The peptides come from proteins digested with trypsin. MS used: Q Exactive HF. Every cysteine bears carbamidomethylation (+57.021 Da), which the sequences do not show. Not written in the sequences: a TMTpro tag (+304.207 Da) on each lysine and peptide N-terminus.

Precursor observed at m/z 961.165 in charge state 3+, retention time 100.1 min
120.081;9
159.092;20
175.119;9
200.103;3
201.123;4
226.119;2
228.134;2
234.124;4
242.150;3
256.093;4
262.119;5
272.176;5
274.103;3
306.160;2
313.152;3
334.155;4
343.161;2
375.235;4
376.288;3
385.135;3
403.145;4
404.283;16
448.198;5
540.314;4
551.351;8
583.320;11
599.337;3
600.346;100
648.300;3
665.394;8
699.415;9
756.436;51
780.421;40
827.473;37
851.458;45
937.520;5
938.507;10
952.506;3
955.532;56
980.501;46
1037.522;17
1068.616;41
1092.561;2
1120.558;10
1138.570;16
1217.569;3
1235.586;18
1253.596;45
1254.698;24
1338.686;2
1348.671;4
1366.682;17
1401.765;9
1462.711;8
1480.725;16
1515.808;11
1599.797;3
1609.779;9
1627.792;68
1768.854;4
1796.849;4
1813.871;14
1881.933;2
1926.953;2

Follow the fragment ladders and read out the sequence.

The precursor ion at m/z 961.165 carries charge 3+, so its neutral mass is 2880.473 Da.

y-ion series, C-terminus onward, starting at 19.018 (water plus a proton):
y1 175.119: +156.101 = R
y3 375.235: +200.116 = possibly L/I + S, or T + V (order not shown)
y ion 600.346: +225.111 = possibly P + Q (order not shown)
y ion 699.415: +99.069 = V
y ion 756.436: +57.021 = G
y ion 827.473: +71.037 = A
y ion 955.532: +128.059 = Q
y ion 1068.616: +113.084 = L/I
y ion 1254.698: +186.082 = W
y ion 1401.765: +147.067 = F
y ion 1515.808: +114.043 = N
Intact peptide (MH+) less the final y ion: 1365.67 = a gap, not read here

Beginning at a proton (1.007), read the b ions from the N-terminus:
b1 404.283: +403.276 = V with the terminal +304.21
b2 551.351: +147.068 = F
b3 665.394: +114.043 = N
b4 780.421: +115.027 = D
b5 851.458: +71.037 = A
b6 980.501: +129.043 = E
b7 1037.522: +57.021 = G
b8 1138.570: +101.048 = T
b9 1253.596: +115.026 = D
b10 1366.682: +113.086 = L/I
b11 1480.725: +114.043 = N
b12 1627.792: +147.067 = F
b13 1813.871: +186.079 = W
b14 1926.953: +113.082 = L/I

Reading, N- to C-terminus: VFNDAEGTDLNFWLQAGV[gap 225.111][gap 200.116]R (unresolved stretches are given as masses). Any L could be I.

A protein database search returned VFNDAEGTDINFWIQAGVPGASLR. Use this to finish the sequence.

225.111: PGA, 225.111 by calculation
200.116: SL, 200.116 by calculation
Calculated mass 2880.473 Da; observed 2880.473 Da.

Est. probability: 0.99
Assigned peaks: 120.08 is immonium F, 159.09 is immonium W, 175.12 is y1+, 200.10 is int(QA), 201.12 is int(SL), 226.12 is int(PGA), 228.13 is int(IN), 234.12 is int(FN-CO), 242.15 is int(IQ), 256.09 is int(GTD-H2O), 262.12 is int(FN), 274.10 is int(GTD), 306.16 is int(FW-CO), 313.15 is int(PGAS), 334.16 is int(FW), 343.16 is int(DIN), 375.24 is y3+, 376.29 is a1+, 403.15 is int(EGTD), 404.28 is b1+, 448.20 is int(NFW), 551.35 is b2+, 583.32 is y6-NH3+, 600.35 is y6+, 665.39 is b3+, 699.42 is y7+, 756.44 is y8+, 780.42 is b4+, 827.47 is y9+, 851.46 is b5+, 937.52 is y10-H2O+, 938.51 is y10-NH3+, 952.51 is a6+, 955.53 is y10+, 980.50 is b6+, 1037.52 is b7+, 1068.62 is y11+, 1120.56 is b8-H2O+, 1138.57 is b8+, 1235.59 is b9-H2O+, 1253.60 is b9+, 1254.70 is y12+, 1338.69 is a10+, 1348.67 is b10-H2O+, 1366.68 is b10+, 1401.77 is y13+, 1462.71 is b11-H2O+, 1480.73 is b11+, 1515.81 is y14+, 1599.80 is a12+, 1609.78 is b12-H2O+, 1627.79 is b12+, 1796.85 is b13-NH3+, 1813.87 is b13+, 1926.95 is b14+